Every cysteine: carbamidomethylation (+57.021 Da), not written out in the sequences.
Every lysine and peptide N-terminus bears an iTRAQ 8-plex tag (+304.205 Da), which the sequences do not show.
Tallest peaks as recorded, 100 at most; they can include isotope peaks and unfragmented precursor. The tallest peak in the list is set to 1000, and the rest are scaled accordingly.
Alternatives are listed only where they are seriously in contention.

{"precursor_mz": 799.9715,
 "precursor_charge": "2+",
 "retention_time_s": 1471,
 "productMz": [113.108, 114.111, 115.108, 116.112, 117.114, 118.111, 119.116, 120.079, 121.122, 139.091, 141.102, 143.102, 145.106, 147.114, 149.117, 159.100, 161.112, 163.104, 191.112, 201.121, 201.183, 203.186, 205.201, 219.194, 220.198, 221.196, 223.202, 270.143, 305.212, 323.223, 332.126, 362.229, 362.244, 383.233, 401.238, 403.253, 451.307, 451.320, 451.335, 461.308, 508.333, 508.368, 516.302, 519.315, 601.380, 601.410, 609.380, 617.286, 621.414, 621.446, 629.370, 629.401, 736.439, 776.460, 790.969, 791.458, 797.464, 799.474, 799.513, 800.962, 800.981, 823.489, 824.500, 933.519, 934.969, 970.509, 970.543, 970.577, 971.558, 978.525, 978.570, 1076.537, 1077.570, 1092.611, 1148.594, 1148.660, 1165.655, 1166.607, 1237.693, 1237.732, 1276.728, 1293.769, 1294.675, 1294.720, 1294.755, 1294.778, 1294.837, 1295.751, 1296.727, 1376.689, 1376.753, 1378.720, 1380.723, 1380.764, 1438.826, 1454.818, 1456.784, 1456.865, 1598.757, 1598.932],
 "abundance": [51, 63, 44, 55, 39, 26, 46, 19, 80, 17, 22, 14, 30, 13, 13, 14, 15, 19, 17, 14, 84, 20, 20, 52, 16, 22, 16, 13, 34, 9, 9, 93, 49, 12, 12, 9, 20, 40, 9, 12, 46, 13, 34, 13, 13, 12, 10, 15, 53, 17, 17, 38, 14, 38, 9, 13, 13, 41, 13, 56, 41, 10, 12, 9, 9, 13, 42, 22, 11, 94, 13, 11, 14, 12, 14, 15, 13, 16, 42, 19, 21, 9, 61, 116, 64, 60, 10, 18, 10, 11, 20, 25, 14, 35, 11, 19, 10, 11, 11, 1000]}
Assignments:
451.320: y1 +K
508.333: y2 +G
621.414: y3 +I
736.439: y4 +D
823.489: y5 +S
970.543: y6 +F
1237.693: y9 +PGL
362.229: b1 +G
516.302: b3 +PG
629.401: b4 +L
776.460: b5 +F
978.525: b7 +SD
1148.594: b9 +IG
790.969: precursor-H2O^2
791.458: precursor-NH3^2
305.212: intact tag
113.108: reporter ion
114.111: reporter ion
115.108: reporter ion
116.112: reporter ion
117.114: reporter ion
118.111: reporter ion
119.116: reporter ion
121.122: reporter ion
Possible sequences:
1) GPGLFSDIGK: 0.99
Monoisotopic mass: 1597.9289 Da; Mass error: -0.3 ppm; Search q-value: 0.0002

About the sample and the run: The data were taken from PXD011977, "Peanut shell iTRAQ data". Species of origin: Arachis hypogaea. Proteins were proteolysed with trypsin. Measured on TripleTOF 5600.